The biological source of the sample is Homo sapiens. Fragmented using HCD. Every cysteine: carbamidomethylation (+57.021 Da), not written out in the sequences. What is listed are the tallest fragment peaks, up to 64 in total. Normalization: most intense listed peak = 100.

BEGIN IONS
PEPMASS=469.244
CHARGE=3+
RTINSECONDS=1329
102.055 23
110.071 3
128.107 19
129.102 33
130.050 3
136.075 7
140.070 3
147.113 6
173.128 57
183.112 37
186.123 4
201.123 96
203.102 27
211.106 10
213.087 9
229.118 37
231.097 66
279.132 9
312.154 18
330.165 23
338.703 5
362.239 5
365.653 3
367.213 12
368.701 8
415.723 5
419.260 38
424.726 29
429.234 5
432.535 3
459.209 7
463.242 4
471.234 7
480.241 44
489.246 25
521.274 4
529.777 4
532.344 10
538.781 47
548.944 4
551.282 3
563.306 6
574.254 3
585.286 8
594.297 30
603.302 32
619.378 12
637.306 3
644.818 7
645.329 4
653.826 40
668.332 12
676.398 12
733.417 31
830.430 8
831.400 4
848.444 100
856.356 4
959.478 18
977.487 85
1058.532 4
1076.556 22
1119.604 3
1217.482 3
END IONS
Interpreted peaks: y1 +K (147.113), y3 +SK (362.239), y4 +G (419.260), y5 +L (532.344), y6 +S (619.378), y7 +G (676.398), y7^2+ (338.703), y8 +G (733.417), y8^2+ (367.213), y9 +N[Deamidated] (848.444), y9^2+ (424.726), y10 +E (977.487), y10^2+ (489.246), y11 +V (1076.556), y11^2+ (538.781), y12^2+ +E (603.302), y13^2+ +T (653.826), b2 +VT (201.123), b3 +E (330.165), b4 +V (429.234), y1-H2O (129.102), y9-H2O (830.430), y9-H2O^2+ (415.723), y10-H2O (959.478), y10-H2O^2+ (480.241), y11-H2O^2+ (529.777), y12-H2O^2+ (594.297), y13-H2O^2+ (644.818), b2-H2O (183.112), b3-H2O (312.154), a2 (173.128), precursor-H2O^3+ (463.242), TE-CO internal (203.102), EV-H2O internal (211.106), TE-H2O internal (213.087), EV internal (229.118), TE internal (231.097), TEVE internal (459.209), imm E (102.055)
Leading candidate: VTEVEN[Deamidated]GGSLGSKK (99%)
Molecular formula: C58H100N16O24 | Calculated monoisotopic mass: 1404.7096 Da | Protein match: Pyruvate kinase PKM (PKM, P14618) | Species: Homo sapiens